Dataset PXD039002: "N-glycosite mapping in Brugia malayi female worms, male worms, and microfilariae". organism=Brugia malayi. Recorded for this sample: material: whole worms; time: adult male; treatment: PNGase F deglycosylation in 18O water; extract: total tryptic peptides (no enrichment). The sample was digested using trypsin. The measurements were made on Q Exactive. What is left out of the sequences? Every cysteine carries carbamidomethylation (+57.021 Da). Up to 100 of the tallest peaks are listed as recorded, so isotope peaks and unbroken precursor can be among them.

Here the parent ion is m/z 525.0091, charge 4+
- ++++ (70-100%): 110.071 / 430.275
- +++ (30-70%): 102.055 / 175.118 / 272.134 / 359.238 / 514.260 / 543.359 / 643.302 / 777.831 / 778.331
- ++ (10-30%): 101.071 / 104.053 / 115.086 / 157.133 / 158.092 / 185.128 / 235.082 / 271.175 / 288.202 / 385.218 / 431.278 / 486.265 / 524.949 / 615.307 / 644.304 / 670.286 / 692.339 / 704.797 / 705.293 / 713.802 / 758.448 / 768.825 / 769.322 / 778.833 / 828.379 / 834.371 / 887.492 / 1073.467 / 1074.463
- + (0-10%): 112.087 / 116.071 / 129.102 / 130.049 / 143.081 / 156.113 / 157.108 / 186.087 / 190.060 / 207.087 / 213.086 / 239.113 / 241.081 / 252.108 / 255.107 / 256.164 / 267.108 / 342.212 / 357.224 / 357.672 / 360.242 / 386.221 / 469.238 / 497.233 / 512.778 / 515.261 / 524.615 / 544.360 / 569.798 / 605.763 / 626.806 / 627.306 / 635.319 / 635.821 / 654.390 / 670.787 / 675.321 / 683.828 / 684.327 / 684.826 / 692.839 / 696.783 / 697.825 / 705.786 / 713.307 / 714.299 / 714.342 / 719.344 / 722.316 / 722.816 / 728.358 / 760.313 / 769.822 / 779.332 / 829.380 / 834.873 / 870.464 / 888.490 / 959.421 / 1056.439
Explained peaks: 175.118 = y(1) | 288.202 = y(2) | 359.238 = y(3) | 430.275 = y(4) | 543.359 = y(5) | 758.448 = y(7) | 887.492 = y(8) | 512.778 = y(9)²⁺ | 569.798 = y(10)²⁺ | 635.319 = y(11)²⁺ | 692.339 = y(12)²⁺ | 272.134 = b(2) | 385.218 = b(3) | 514.260 = b(4) | 643.302 = b(5) | 714.342 = b(6) | 357.672 = b(6)²⁺ | 828.379 = b(7) | 959.421 = b(8) | 1073.467 = b(9) | 605.763 = b(10)²⁺ | 670.286 = b(11)²⁺ | 713.802 = b(12)²⁺ | 777.831 = b(13)²⁺ | 834.371 = b(14)²⁺ | 157.108 = y(1)-H2O | 158.092 = y(1)-NH3 | 271.175 = y(2)-NH3 | 342.212 = y(3)-NH3 | 654.390 = y(6)-NH3 | 870.464 = y(8)-NH3 | 626.806 = y(11)-NH3²⁺ | 683.828 = y(12)-NH3²⁺ | 719.344 = y(13)-NH3²⁺ | 255.107 = b(2)-NH3 | 497.233 = b(4)-NH3 | 1056.439 = b(9)-NH3 | 704.797 = b(12)-H2O²⁺ | 768.825 = b(13)-H2O²⁺ | 769.322 = b(13)-NH3²⁺ | 357.224 = a(3) | 486.265 = a(4) | 615.307 = a(5) | 115.086 = internal AA-CO | 143.081 = internal AA | 157.133 = internal LA-CO | 185.128 = internal LA | 186.087 = internal AN | 239.113 = internal HE-CO | 252.108 = internal NH | 256.164 = internal LAA | 267.108 = internal HE | 101.071 = imm(Q) | 102.055 = imm(E) | 104.053 = imm(M) | 110.071 = imm(H) | 112.087 = imm(R-NH3) | 360.242 = y(3) M+1 | 386.221 = b(3) M+1 | 431.278 = y(4) M+1 | 515.261 = b(4) M+1 | 544.360 = y(5) M+1 | 627.306 = y(11)-NH3²⁺ M+1 | 635.821 = y(11)²⁺ M+1 | 644.304 = b(5) M+1 | 670.787 = b(11)²⁺ M+1 | 684.327 = y(12)-NH3²⁺ M+1 | 684.826 = y(12)-NH3²⁺ M+2 | 692.839 = y(12)²⁺ M+1 | 705.293 = b(12)-H2O²⁺ M+1 | 714.299 = b(12)²⁺ M+1 | 769.822 = b(13)-NH3²⁺ M+1 | 778.331 = b(13)²⁺ M+1 | 778.833 = b(13)²⁺ M+2 | 779.332 = b(13)²⁺ M+3 | 829.380 = b(7) M+1 | 834.873 = b(14)²⁺ M+1 | 888.490 = y(8) M+1 | 1074.463 = b(9) M+1
Proposed sequence: RDIEEANMNHESQLAALR - 99%
Modifications: none
Chemical formula: C85H141N29O31S
Precursor mass error: +0.2 ppm
Matched intensity: 90%
Bond coverage: 16 of 17
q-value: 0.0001
Order not fixed by the main ion series: R1-D2